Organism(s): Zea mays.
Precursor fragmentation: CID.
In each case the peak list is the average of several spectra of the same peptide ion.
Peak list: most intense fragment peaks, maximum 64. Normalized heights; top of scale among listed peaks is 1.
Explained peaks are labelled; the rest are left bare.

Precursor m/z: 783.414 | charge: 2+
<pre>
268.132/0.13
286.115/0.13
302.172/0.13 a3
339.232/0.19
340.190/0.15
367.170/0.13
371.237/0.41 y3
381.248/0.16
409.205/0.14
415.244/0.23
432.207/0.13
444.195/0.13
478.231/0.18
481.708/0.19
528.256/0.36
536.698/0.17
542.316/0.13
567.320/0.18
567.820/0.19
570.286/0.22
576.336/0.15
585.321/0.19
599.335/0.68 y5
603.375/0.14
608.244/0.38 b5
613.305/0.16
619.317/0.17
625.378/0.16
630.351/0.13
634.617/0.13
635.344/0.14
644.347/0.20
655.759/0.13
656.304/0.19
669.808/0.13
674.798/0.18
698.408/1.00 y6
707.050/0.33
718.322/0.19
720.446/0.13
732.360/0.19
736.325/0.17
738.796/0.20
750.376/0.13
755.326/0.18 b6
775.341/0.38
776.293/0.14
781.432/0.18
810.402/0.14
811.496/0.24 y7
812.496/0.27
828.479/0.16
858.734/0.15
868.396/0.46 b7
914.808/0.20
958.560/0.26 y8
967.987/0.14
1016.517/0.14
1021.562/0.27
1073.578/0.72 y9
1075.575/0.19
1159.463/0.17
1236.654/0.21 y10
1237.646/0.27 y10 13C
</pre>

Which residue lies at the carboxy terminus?
R = arginine.

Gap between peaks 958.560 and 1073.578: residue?
Difference 115.018, in line with aspartate (D) (residue mass 115.027).

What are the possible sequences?
TDIYDFLVDIVPR
P(correct): 99%

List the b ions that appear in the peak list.
b5, b6 and b7.

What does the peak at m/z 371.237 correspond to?
m/z 371.237 is y3: the last 3 residues (VPR), charge 1+.

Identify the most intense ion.
The peak at m/z 698.408 is the ion y6, which here means the last 6 residues (VDIVPR), charge 1+.

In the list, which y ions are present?
y3, y5, y6, y7, y8, y9 and y10.